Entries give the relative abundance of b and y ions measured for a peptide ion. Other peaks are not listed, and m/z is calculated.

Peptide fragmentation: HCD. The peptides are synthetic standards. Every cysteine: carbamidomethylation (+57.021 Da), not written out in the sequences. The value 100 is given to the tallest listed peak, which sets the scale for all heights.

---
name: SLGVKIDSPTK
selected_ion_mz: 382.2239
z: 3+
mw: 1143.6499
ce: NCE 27
peak_list:
  147.113: 11  # y1
  201.123: 20  # b2
  248.160: 4  # y2
  258.145: 3  # b3
  345.213: 13  # y3
  357.213: 3  # b4
  394.729: 54  # y7^2+
  432.245: 25  # y4
  444.263: 6  # y8^2+
  472.774: 100  # y9^2+
  529.316: 11  # y10^2+
  547.272: 27  # y5
  660.356: 48  # y6
  713.419: 1  # b7
  788.451: 27  # y7

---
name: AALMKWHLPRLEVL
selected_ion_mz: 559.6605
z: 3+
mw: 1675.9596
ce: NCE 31
peak_list:
  132.102: 40  # y1
  143.081: 17  # b2
  231.170: 8  # y2
  256.166: 13  # b3
  419.723: 20  # b7^2+
  476.265: 6  # b8^2+
  488.801: 6  # y8^2+
  581.840: 6  # y9^2+
  645.888: 18  # y10^2+
  711.408: 39  # y11^2+
  723.906: 37  # b12^2+
  726.451: 100  # y6
  767.950: 44  # y12^2+
  773.440: 23  # b13^2+
  803.469: 11  # y13^2+
  838.439: 14  # b7
  839.535: 12  # y7
  976.594: 11  # y8
  1162.673: 7  # y9

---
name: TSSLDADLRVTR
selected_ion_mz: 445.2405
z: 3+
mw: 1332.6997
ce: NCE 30
peak_list:
  175.119: 5  # y1
  189.087: 11  # b2
  322.714: 60  # y5^2+
  375.235: 2  # y3
  380.227: 2  # y6^2+
  415.746: 23  # y7^2+
  473.259: 31  # y8^2+
  529.801: 22  # y9^2+
  573.317: 100  # y10^2+
  616.833: 41  # y11^2+

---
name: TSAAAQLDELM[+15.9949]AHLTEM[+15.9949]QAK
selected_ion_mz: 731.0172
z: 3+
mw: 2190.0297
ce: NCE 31
peak_list:
  147.113: 25  # y1
  189.087: 61  # b2
  218.150: 27  # y2
  260.124: 100  # b3
  331.161: 56  # b4
  346.208: 10  # y3
  402.198: 22  # b5
  487.242: 8  # y8^2+
  493.244: 20  # y4
  522.761: 3  # y9^2+
  530.257: 8  # b6
  596.278: 17  # y10^2+
  622.286: 15  # y5
  643.341: 3  # b7
  652.820: 20  # y11^2+
  678.317: 3  # b13^2+
  717.342: 31  # y12^2+
  723.334: 44  # y6
  774.855: 81  # y13^2+
  831.397: 90  # y14^2+
  836.418: 32  # y7
  887.411: 41  # b9
  895.427: 36  # y15^2+
  930.945: 59  # y16^2+
  966.464: 32  # y17^2+
  973.477: 37  # y8
  1001.982: 15  # y18^2+
  1044.514: 25  # y9
  1191.550: 12  # y10
  1304.634: 10  # y11
  1548.703: 8  # y13